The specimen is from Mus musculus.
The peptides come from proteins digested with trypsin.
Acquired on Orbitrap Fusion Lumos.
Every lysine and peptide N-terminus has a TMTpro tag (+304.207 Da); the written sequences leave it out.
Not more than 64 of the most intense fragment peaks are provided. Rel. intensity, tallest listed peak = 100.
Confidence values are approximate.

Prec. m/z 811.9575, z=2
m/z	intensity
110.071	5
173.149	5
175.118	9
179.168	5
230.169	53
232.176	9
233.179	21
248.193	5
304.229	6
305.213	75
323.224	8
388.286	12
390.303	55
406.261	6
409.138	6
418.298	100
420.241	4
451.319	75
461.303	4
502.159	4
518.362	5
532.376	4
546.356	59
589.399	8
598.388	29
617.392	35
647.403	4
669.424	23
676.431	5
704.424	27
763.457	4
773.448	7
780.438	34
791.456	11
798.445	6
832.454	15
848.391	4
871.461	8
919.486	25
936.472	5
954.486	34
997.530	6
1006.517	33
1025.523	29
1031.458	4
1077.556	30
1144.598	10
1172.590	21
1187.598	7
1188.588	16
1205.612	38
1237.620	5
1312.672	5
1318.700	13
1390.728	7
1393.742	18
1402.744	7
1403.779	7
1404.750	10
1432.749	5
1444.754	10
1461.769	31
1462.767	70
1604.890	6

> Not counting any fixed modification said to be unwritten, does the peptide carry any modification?
Yes, report dioxidation on M6.

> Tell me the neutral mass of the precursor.
M = (m/z − 1.00728) × 2 = 1621.900 Da.

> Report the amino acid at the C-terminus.
Lysine, K.

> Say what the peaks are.
y(1) +K = 451.319, y(2) +F = 598.388, y(3) +A = 669.424, y(4) +M[Dioxidation] = 832.454, y(5) +S = 919.486, y(6) +S = 1006.517, y(7) +A = 1077.556, y(8) +Q = 1205.612, b(1) +I = 418.298, b(2) +Q = 546.356, b(3) +A = 617.392, b(4) +S = 704.424, b(5) +S = 791.456, b(6) +M[Dioxidation] = 954.486, b(7) +A = 1025.523, b(8) +F = 1172.590, y(8)-H2O = 1187.598, y(8)-NH3 = 1188.588, b(5)-H2O = 773.448, b(6)-H2O = 936.472, a(1) = 390.303, a(2) = 518.362, a(3) = 589.399, a(4) = 676.431, a(5) = 763.457, a(7) = 997.530, a(8) = 1144.598, int(ASSM[Dioxidation]) = 409.138, whole tag = 305.213

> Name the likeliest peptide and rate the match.
IQASSM[Dioxidation]AFK
Conf.: 90%
Not ruled out: none in contention

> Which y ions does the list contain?
y1, y2, y3, y4, y5, y6, y7 and y8.

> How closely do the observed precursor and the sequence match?
m/z calculated: 811.9570. Resulting error: +0.6 ppm.

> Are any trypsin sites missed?
It has none.